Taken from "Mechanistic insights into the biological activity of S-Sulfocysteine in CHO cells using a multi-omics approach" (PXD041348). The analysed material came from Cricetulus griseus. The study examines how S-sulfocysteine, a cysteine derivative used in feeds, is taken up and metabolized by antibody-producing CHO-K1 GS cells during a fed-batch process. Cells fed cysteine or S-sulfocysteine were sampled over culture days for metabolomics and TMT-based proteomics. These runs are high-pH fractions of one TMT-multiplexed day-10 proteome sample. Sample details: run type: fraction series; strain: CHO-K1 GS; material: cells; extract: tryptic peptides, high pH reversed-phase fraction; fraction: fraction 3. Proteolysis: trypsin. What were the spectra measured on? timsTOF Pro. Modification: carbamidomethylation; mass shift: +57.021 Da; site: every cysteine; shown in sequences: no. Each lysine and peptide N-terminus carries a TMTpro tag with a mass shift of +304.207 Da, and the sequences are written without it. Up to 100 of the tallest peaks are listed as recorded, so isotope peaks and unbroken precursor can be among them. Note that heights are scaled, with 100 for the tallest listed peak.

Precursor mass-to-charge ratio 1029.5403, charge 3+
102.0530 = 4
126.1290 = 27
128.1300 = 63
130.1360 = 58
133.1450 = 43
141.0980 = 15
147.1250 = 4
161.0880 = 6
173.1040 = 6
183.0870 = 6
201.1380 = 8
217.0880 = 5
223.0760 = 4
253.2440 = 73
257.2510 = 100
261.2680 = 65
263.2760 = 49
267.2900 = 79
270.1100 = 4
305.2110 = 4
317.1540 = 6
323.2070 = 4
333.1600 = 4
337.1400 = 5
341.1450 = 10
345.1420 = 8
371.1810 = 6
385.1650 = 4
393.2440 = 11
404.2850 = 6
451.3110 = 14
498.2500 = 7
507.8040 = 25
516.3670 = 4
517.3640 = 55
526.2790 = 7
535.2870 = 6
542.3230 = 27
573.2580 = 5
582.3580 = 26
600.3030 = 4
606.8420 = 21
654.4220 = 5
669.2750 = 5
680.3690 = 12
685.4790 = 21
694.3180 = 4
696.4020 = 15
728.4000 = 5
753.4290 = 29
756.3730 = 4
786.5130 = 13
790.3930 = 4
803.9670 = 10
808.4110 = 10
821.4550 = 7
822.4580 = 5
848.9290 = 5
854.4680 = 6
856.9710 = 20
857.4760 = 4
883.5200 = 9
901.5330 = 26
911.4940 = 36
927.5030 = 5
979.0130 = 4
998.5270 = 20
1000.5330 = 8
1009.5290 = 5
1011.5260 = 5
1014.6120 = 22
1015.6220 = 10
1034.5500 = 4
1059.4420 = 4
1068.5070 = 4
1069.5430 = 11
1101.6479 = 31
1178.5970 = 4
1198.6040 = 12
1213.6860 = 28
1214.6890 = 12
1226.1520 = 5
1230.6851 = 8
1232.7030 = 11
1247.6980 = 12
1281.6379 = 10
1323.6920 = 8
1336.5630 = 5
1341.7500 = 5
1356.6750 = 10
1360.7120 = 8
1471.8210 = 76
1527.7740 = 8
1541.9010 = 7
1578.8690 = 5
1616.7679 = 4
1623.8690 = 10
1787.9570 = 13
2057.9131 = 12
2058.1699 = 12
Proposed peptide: VIPATDLSEQISTAGTEASGTGNMK
Probability correct: 0.99
Theoretical neutral mass: 3085.6098 Da | Intensity explained: 44% | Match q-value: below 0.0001 | Order taken from the database: P3-T5, Q10-I11, S12-A14
Annotation: 126.1290 = tag reporter, 128.1300 = tag reporter, 130.1360 = tag reporter, 133.1450 = tag reporter, 345.1420 = internal SEQ, 404.2850 = b1, 451.3110 = y1, 517.3640 = b2, 526.2790 = y8-H2O²⁺, 535.2870 = y8²⁺, 582.3580 = y2, 696.4020 = y3, 753.4290 = y4, 756.3730 = y13-NH3²⁺, 786.5130 = b5, 808.4110 = y14²⁺, 854.4680 = y5, 883.5200 = b6-H2O, 901.5330 = b6, 911.4940 = y6, 998.5270 = y7, 1014.6120 = b7, 1015.6220 = b7 iso1, 1069.5430 = y8, 1101.6479 = b8, 1198.6040 = y9, 1230.6851 = b9, 1281.6379 = y10-H2O, 1356.6750 = y11, 1471.8210 = b11, 1787.9570 = b15